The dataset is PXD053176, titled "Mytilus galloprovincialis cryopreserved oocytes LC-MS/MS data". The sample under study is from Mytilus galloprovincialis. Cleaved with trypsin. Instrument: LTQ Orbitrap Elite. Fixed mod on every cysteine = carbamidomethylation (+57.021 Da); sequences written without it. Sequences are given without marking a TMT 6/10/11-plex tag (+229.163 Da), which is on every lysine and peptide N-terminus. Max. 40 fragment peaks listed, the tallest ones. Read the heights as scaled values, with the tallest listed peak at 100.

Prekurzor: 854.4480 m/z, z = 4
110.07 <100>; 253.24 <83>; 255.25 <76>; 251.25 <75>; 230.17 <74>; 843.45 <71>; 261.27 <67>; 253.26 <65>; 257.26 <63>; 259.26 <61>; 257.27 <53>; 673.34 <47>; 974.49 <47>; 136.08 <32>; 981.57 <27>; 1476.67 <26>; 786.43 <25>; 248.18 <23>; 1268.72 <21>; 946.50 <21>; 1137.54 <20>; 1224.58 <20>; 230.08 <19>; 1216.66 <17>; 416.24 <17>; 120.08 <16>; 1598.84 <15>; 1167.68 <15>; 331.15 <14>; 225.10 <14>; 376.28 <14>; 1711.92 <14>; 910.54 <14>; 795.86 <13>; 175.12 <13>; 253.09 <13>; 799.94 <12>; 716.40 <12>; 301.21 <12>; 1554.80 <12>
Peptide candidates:
  ADQEIGMYSHDNIICGITSVAFSKSGR (confidence 0.90)
Molecular formula: C141[13C]8H238N38[15N]2O47S2
Calculated monoisotopic mass: 3413.7114 Da
Precursor error: +15.1 ppm
Matched intensity: 54%
Bond coverage: 17 of 26
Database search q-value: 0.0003
Protein: Guanine nucleotide-binding protein G(I)/G(S)/G(T) subunit beta-1 (MGAL_10B085388, A0A8B6ERM7)
Protein's organism: Mytilus galloprovincialis
Precursor neutral mass: 3413.763 Da
Order not fixed by the main ion series: Q3-E4, H10-D11, C15-I17, S19-V20, F22-G26
Peak assignments:
H immonium: 110.07
whole tag: 230.17
b6: 843.45
b4: 673.34
b7: 974.49
Y immonium: 136.08
y7: 981.57
b11: 1476.67
b5: 786.43
y10: 1268.72
a7: 946.50
b8: 1137.54
b9: 1224.58
int(DN): 230.08
b2: 416.24
F immonium: 120.08
y13: 1598.84
y9: 1167.68
int(ICG): 331.15
int(SH): 225.10
y14: 1711.92
y6: 910.54
b12(2+): 795.86
y1: 175.12
int(HD): 253.09
y13(2+): 799.94
b1: 301.21